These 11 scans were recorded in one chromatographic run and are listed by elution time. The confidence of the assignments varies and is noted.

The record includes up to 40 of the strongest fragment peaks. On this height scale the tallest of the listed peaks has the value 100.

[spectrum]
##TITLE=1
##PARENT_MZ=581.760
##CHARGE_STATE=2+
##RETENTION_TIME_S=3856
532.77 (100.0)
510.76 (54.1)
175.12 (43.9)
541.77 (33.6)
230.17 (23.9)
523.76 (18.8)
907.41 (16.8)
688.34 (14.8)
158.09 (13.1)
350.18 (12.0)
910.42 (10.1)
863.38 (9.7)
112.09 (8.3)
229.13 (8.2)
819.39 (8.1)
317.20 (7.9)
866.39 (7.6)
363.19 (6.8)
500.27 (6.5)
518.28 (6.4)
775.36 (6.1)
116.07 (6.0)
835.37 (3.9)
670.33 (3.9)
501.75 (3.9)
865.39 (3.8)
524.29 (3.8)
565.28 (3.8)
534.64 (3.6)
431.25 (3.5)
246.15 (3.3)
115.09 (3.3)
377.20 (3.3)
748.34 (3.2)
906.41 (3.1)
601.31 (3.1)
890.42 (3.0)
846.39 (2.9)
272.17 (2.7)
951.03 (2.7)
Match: (tmt)-SGGS(ph)TSMAR
Assignment confidence: 60%
Competing matches: (tmt)-SGGSTS(ph)MAR 25%; (tmt)-SGGST(ph)SMAR 15%
The peaks do not settle the modification site.
Fragment ions (top candidate): 112.09: immonium R-NH3 | 158.09: y1-NH3 | 175.12: y1 | 229.13: y2-NH3 | 230.17: whole tag | 246.15: y2 | 317.20: b1 | 377.20: y3 | 431.25: b3 | 500.27: b4-H3PO4 | 532.77: precursor-H3PO4++ | 565.28: y5 | 601.31: b5-H3PO4 | 688.34: b6-H3PO4 | 748.34: y8-H3PO4 | 819.39: b7-H3PO4 | 890.42: b8-H3PO4

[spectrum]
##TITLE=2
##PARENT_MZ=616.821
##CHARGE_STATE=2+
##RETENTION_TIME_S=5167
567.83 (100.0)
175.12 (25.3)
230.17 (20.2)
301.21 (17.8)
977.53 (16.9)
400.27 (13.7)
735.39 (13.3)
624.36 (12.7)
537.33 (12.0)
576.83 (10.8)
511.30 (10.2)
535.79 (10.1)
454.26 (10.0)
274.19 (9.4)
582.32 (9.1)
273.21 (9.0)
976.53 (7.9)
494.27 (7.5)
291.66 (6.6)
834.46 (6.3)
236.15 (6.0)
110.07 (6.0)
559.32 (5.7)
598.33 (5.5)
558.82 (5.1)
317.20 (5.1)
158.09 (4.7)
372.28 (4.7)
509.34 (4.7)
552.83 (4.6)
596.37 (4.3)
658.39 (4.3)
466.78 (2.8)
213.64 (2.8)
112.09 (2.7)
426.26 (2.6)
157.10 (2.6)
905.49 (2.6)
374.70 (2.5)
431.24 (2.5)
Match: (tmt)-AVHSPAS(ph)VR
Assignment confidence: 98%
Fragment ions: 110.07: immonium H | 112.09: immonium R-NH3 | 158.09: y1-NH3 | 175.12: y1 | 230.17: whole tag | 273.21: a1 | 274.19: y2 | 301.21: b1 | 372.28: a2 | 400.27: b2 | 431.24: b7-H3PO4++ | 509.34: a3 | 511.30: y5-H3PO4 | 537.33: b3 | 567.83: precursor-H3PO4++ | 596.37: a4 | 598.33: y6-H3PO4 | 624.36: b4 | 735.39: y7-H3PO4 | 834.46: y8-H3PO4

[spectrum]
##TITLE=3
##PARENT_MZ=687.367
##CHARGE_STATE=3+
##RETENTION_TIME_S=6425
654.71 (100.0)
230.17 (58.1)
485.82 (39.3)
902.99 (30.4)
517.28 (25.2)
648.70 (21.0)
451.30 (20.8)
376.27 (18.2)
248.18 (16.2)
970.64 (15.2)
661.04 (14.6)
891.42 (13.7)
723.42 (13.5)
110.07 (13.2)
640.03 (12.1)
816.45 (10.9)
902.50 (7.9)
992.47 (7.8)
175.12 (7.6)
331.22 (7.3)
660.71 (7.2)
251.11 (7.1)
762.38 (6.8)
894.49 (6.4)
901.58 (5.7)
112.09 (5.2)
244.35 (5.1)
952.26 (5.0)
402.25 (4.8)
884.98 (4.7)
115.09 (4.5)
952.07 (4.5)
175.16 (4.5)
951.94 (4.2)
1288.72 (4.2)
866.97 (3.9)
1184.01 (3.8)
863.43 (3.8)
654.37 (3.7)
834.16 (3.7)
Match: (tmt)-TADGSTETPS(ph)AK(tmt)K(tmt)
Assignment confidence: 99%
Fragment ions: 230.17: whole tag | 331.22: b1 | 376.27: y1 | 402.25: b2 | 485.82: y5-H3PO4++ | 517.28: b3 | 654.71: precursor-H3PO4+++ | 723.42: y10-H3PO4++ | 762.38: b6 | 816.45: y12-H3PO4++ | 891.42: b7 | 970.64: y5-H3PO4 | 992.47: b8

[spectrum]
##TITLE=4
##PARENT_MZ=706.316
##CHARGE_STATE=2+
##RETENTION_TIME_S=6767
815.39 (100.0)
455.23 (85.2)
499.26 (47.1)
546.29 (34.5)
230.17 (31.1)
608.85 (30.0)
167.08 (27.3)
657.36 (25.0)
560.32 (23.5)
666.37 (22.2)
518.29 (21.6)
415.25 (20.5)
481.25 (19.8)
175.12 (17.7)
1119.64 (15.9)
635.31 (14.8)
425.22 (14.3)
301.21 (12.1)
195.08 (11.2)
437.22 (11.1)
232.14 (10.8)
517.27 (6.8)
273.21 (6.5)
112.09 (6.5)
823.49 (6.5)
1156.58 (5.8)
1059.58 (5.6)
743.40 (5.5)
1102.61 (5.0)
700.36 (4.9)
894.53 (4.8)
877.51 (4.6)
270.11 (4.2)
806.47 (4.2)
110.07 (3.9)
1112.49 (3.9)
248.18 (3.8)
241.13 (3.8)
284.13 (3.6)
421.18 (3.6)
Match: (tmt)-AGGMPGDPT(ph)SGR
Assignment confidence: 50%
Competing matches: (tmt)-AGGMPGDPTS(ph)GR 45%
The peaks do not settle the modification site.
Fragment ions (top candidate): 112.09: immonium R-NH3 | 175.12: y1 | 230.17: whole tag | 232.14: y2 | 270.11: internal PGD | 273.21: a1 | 301.21: b1 | 415.25: b3 | 499.26: y5-H3PO4 | 518.29: a4 | 546.29: b4 | 700.36: b6 | 815.39: b7

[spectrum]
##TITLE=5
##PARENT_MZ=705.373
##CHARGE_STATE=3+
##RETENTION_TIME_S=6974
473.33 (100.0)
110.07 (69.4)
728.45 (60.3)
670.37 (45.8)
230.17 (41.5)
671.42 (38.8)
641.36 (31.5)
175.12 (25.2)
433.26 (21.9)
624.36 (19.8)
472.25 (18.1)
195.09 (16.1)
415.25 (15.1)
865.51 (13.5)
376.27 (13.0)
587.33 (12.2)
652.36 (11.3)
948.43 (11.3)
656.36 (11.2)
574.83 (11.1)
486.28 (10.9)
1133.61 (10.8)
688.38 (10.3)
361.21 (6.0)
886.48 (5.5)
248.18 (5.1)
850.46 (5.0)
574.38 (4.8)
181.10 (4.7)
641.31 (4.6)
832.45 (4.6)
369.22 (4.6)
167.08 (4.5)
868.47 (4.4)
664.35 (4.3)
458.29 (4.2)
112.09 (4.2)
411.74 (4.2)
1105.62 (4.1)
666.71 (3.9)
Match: (tmt)-GQATTPT(ph)PSVHGPTPK(tmt)
Assignment confidence: 65%
Competing matches: (tmt)-GQATTPTPS(ph)VHGPTPK(tmt) 15%; (tmt)-GQATT(ph)PTPSVHGPTPK(tmt) 15%
The peaks do not settle the modification site.
Fragment ions (top candidate): 110.07: immonium H | 195.09: internal HG | 230.17: whole tag | 376.27: y1 | 415.25: b2 | 433.26: y6++ | 458.29: a3 | 473.33: y2 | 486.28: b3 | 574.38: y3 | 574.83: y9++ | 587.33: b4 | 670.37: b5-H2O | 671.42: y4 | 688.38: b5 | 728.45: y5 | 865.51: y6 | 868.47: b7-H3PO4 | 948.43: b7-H2O

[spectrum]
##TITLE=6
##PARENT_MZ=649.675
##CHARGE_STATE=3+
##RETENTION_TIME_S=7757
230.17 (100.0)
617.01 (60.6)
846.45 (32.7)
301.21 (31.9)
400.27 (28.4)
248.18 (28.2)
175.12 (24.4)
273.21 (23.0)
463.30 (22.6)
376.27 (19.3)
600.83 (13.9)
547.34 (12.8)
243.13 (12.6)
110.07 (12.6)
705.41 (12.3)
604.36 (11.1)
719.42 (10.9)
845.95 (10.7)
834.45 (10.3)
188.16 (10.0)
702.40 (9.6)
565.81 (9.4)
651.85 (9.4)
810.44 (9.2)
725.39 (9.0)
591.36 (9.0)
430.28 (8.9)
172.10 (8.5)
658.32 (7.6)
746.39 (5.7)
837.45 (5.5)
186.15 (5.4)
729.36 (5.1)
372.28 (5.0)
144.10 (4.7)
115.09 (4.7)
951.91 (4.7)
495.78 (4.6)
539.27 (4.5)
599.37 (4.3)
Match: (tmt)-AVFGTAT(ph)RDQQSK(tmt)
Assignment confidence: 90%
Competing matches: (tmt)-AVFGT(ph)ATRDQQSK(tmt) 5%
The peaks do not settle the modification site.
Fragment ions (top candidate): 230.17: whole tag | 273.21: a1 | 301.21: b1 | 372.28: a2 | 376.27: y1 | 400.27: b2 | 463.30: y2 | 495.78: y6++ | 547.34: b3 | 565.81: b9-H3PO4++ | 591.36: y3 | 604.36: b4 | 617.01: precursor-H3PO4+++ | 651.85: y10-H3PO4++ | 702.40: y4-NH3 | 705.41: b5 | 719.42: y4 | 725.39: y11-H3PO4++ | 834.45: y5

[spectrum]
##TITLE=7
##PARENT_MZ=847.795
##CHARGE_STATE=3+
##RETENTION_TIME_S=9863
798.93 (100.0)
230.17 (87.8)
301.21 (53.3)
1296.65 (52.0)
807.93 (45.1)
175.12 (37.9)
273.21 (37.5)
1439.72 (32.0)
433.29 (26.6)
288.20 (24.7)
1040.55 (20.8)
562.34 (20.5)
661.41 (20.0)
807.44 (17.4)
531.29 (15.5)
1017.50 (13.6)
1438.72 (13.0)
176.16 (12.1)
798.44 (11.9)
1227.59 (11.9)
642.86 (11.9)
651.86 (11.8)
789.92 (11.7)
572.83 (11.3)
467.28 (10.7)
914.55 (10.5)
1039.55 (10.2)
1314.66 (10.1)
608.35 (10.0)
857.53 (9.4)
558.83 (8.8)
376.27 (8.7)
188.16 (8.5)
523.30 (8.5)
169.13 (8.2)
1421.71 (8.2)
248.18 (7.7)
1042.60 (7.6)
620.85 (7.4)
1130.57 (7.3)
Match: (tmt)-K(tmt)TS(ph)AC(cam)GVASVGAGPVVEGK(tmt)
Assignment confidence: 75%
Competing matches: (tmt)-K(tmt)T(ph)SAC(cam)GVASVGAGPVVEGK(tmt) 20%
The peaks do not settle the modification site.
Fragment ions (top candidate): 230.17: whole tag | 376.27: y1 | 433.29: y2 | 523.30: b6-H3PO4++ | 562.34: y3 | 572.83: b7-H3PO4++ | 608.35: b8-H3PO4++ | 651.86: b9-H3PO4++ | 661.41: y4 | 857.53: y6 | 914.55: y7 | 1042.60: y9 | 1296.65: b8-NH3

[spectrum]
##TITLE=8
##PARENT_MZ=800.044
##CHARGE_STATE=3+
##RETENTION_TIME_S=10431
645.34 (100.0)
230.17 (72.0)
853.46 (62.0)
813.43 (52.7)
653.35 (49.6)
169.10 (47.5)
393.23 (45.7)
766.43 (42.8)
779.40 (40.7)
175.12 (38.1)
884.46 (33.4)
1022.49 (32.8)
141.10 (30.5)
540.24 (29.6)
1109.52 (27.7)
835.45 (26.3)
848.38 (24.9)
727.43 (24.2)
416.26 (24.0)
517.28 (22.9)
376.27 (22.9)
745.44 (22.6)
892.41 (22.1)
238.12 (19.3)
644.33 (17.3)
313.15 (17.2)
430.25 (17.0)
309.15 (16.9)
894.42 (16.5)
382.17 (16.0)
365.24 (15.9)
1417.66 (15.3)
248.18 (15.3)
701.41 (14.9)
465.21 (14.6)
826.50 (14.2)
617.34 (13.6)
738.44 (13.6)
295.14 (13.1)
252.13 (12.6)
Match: (tmt)-YPYLSPATGGTAGGGTS(ph)TSTSR
Assignment confidence: 25%
Competing matches: (tmt)-YPYLSPATGGTAGGGTSTS(ph)TSR 20%; (tmt)-YPYLSPATGGTAGGGT(ph)STSTSR 15%; (tmt)-YPYLSPATGGTAGGGTST(ph)STSR 15%
The peaks do not settle the modification site.
Fragment ions (top candidate): 175.12: y1 | 230.17: whole tag | 365.24: a1 | 393.23: b1 | 653.35: b3 | 738.44: a4 | 766.43: b4 | 835.45: b5-H2O | 853.46: b5 | 892.41: y10-H3PO4

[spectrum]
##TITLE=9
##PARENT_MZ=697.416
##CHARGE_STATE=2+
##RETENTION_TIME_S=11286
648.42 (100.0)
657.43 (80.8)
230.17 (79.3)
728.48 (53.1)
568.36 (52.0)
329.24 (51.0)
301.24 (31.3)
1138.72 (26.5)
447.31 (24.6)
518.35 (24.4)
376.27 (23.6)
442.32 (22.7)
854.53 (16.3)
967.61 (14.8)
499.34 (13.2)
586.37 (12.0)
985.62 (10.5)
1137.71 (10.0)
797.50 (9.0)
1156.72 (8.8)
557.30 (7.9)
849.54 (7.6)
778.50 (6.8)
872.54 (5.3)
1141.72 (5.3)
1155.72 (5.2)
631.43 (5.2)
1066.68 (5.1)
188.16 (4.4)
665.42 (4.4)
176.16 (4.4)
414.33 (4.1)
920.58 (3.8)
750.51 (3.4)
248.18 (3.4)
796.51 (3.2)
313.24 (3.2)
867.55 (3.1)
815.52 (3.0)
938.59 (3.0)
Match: (tmt)-VLGS(ph)PLAAK(tmt)
Assignment confidence: 99%
Fragment ions: 230.17: whole tag | 301.24: a1 | 329.24: b1 | 376.27: y1 | 414.33: a2 | 442.32: b2 | 447.31: y2 | 499.34: b3 | 518.35: y3 | 568.36: b4-H3PO4 | 631.43: y4 | 648.42: precursor-H3PO4++ | 665.42: b5-H3PO4 | 728.48: y5 | 778.50: b6-H3PO4 | 797.50: y6-H3PO4 | 849.54: b7-H3PO4 | 854.53: y7-H3PO4 | 920.58: b8-H3PO4 | 967.61: y8-H3PO4

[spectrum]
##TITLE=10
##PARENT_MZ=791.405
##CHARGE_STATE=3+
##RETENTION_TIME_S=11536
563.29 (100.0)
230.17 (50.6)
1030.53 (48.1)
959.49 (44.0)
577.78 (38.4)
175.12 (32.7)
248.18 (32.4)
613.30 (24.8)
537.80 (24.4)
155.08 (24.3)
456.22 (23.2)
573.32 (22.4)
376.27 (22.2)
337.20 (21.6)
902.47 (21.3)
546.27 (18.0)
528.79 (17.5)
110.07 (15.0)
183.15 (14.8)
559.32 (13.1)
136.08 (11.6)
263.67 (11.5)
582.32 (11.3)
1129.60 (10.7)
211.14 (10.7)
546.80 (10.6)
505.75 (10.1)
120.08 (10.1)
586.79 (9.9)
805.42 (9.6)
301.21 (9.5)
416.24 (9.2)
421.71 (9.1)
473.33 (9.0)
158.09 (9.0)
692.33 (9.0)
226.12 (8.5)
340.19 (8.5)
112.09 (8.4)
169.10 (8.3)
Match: (tmt)-ARS(ph)FASVGSAVAGPLEPGYAR
Assignment confidence: 99%
Fragment ions: 112.09: immonium R-NH3 | 120.08: immonium F | 136.08: immonium Y | 155.08: internal GP | 158.09: y1-NH3 | 175.12: y1 | 183.15: internal PL-CO | 211.14: internal PL | 226.12: internal AGP | 230.17: whole tag | 263.67: b3-H3PO4++ | 301.21: b1 | 337.20: b4-H3PO4++ | 340.19: internal PLE | 416.24: b6-H3PO4++ | 421.71: b5++ | 456.22: b6-H2O++ | 505.75: b7-H2O++ | 537.80: b9-H3PO4++ | 546.27: y5-NH3 | 563.29: y5 | 573.32: b10-H3PO4++ | 577.78: b9-H2O++ | 586.79: b9++ | 613.30: b10-H2O++ | 692.33: y6 | 805.42: y7 | 902.47: y8 | 959.49: y9 | 1030.53: y10 | 1129.60: y11

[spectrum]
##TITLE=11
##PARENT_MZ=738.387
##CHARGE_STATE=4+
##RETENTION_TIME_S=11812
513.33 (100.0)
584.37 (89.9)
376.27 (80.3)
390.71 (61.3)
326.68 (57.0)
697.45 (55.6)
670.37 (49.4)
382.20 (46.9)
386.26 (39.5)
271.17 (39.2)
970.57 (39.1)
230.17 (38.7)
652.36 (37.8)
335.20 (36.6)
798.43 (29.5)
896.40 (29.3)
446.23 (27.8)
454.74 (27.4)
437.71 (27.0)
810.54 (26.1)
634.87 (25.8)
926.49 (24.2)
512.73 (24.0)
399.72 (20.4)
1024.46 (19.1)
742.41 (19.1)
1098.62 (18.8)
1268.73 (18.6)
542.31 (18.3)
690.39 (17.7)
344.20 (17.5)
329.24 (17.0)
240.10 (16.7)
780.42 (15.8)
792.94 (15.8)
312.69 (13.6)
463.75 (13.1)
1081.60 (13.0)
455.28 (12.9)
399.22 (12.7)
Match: (tmt)-VGS(ph)SQQQLSAATSQGLQC(cam)LLAHK(tmt)
Assignment confidence: 70%
Competing matches: (tmt)-VGSS(ph)QQQLSAATSQGLQC(cam)LLAHK(tmt) 30%
The peaks do not settle the modification site.
Fragment ions (top candidate): 230.17: whole tag | 329.24: b1 | 376.27: y1 | 386.26: b2 | 455.28: b3-H3PO4 | 513.33: y2 | 542.31: b4-H3PO4 | 584.37: y3 | 634.87: y9++ | 670.37: b5-H3PO4 | 690.39: y10-NH3++ | 697.45: y4 | 742.41: y11++ | 792.94: y12++ | 798.43: b6-H3PO4 | 810.54: y5 | 896.40: b6 | 926.49: b7-H3PO4 | 970.57: y6 | 1024.46: b7 | 1081.60: y7-NH3 | 1098.62: y7 | 1268.73: y9

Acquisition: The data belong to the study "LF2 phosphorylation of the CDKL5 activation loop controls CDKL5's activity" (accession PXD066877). The sample comes from Chlamydomonas reinhardtii. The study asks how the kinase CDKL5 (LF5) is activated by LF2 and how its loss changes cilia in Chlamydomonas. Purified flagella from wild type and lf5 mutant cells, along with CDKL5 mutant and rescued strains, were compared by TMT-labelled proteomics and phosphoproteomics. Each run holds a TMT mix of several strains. Conditions of this sample: method: TMT 6-plex, Q Exactive Plus. enzyme=trypsin. Fragmentation technique: HCD.